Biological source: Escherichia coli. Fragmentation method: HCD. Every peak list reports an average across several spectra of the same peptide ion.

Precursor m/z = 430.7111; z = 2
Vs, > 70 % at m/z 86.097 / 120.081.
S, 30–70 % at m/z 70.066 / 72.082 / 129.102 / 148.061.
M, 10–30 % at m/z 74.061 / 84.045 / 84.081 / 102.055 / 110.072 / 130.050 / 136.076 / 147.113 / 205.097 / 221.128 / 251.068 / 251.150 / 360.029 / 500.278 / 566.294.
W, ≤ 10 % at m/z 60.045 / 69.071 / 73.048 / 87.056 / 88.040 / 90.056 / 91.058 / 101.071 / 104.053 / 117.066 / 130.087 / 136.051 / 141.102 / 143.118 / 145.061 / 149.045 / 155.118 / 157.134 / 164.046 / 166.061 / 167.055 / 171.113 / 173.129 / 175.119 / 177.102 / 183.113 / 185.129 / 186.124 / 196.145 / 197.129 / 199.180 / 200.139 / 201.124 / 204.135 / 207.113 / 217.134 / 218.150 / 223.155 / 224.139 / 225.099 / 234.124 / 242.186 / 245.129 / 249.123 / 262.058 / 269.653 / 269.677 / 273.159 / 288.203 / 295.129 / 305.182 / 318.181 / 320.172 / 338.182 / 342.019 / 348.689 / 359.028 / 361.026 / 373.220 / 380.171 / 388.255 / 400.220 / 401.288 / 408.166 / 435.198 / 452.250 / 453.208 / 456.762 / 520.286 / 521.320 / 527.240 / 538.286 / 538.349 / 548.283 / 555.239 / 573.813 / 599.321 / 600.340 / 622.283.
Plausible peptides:
1. LHSN[Deamidated]LFE (confident, 99%)
Mods: deamidation on N4; Source protein: Lysine-sensitive aspartokinase 3 (lysC, P08660); Protein positions: 443-449; Species: Escherichia coli; Order not fixed by the main ion series: L1-H2
Peak assignments:
60.045 immonium S
84.045 immonium E-H2O
86.097 immonium L/I
102.055 immonium E
110.072 immonium H
120.081 immonium F
130.050 y1-H2O
148.061 y1
223.155 a2
251.150 b2
295.129 y2
320.172 b3-H2O
338.182 b3
435.198 b4-H2O
453.208 b4
548.283 b5-H2O
566.294 b5